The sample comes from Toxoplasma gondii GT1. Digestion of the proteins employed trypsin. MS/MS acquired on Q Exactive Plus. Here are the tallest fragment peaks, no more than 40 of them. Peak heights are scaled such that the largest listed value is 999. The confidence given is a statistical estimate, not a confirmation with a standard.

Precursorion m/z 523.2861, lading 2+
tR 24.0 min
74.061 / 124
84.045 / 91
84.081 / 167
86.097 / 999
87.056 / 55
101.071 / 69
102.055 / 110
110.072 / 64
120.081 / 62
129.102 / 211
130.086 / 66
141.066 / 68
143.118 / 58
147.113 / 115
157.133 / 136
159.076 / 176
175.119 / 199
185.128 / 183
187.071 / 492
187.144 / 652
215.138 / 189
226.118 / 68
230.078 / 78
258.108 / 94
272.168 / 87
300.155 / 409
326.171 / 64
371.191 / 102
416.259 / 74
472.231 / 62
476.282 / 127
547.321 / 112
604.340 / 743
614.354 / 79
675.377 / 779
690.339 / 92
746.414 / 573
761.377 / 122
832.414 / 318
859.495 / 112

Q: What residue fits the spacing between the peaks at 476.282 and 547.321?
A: gap=71.039; residue=alanine (A); residue mass=71.037

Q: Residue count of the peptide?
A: Number of residues: 11.

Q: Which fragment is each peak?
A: 175.119 y1 +R; 476.282 y4 +TVT; 547.321 y5 +A; 604.340 y6 +G; 675.377 y7 +A; 746.414 y8 +A; 859.495 y9 +L; 187.071 b2 +GE; 300.155 b3 +L; 371.191 b4 +A; 159.076 a2; 157.133 internal LA-CO; 185.128 internal LA; 74.061 imm(T); 84.045 imm(E-H2O); 86.097 imm(L/I); 102.055 imm(E)

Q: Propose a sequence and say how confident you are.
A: GELAAGATVTR
Posterior probability: 0.99